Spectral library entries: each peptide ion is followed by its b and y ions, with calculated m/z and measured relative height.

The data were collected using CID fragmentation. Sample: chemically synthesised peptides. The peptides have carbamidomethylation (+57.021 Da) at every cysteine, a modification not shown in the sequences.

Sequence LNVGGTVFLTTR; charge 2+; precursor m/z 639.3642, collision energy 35
228.134 35 b_2
276.167 7 y_2
327.203 19 b_3
377.214 22 y_3
384.224 5 b_4
419.245 1 y_7^2+
441.246 2 b_5
447.756 1 y_8^2+
490.298 21 y_4
525.801 27 y_10^2+
542.293 9 b_6
582.822 8 y_11^2+
637.367 1 y_5
736.435 27 y_6
788.430 4 b_8
837.483 12 y_7
894.504 27 y_8
901.514 8 b_9
951.526 100 y_9
1002.562 4 b_10
1050.594 55 y_10
1103.609 2 b_11
1164.637 1 y_11

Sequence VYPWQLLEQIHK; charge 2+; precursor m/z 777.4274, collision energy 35
263.139 7 b_2
284.172 24 y_2
360.192 4 b_3
384.224 2 y_6^2+
397.256 5 y_3
504.795 3 y_8^2+
525.314 38 y_4
546.271 14 b_4
597.835 12 y_9^2+
654.357 41 y_5
674.330 17 b_5
704.375 20 b_11^2+
727.893 58 y_11^2+
767.441 41 y_6
787.414 8 b_6
880.525 46 y_7
900.498 28 b_7
1008.584 100 y_8
1029.540 25 b_8
1157.599 13 b_9
1194.663 14 y_9
1270.683 21 b_10
1291.716 46 y_10
1407.742 28 b_11
1454.779 1 y_11

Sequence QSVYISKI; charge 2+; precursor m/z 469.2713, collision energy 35
132.102 1 y_1
216.098 3 b_2
260.197 1 y_2
312.192 1 y_5^2+
315.166 1 b_3
347.229 13 y_3
361.726 1 y_6^2+
403.724 2 b_7^2+
405.242 1 y_7^2+
460.313 100 y_4
478.230 1 b_4
591.314 1 b_5
623.376 5 y_5
678.346 1 b_6
722.445 2 y_6
806.441 1 b_7
809.477 1 y_7

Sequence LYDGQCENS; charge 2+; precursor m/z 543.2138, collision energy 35
220.093 4 y_2
277.155 8 b_2
349.135 10 y_3
392.182 12 b_3
449.203 6 b_4
509.166 100 y_4
577.262 80 b_5
637.225 3 y_5
694.246 6 y_6
737.292 17 b_6
809.273 7 y_7
866.335 12 b_7
980.378 28 b_8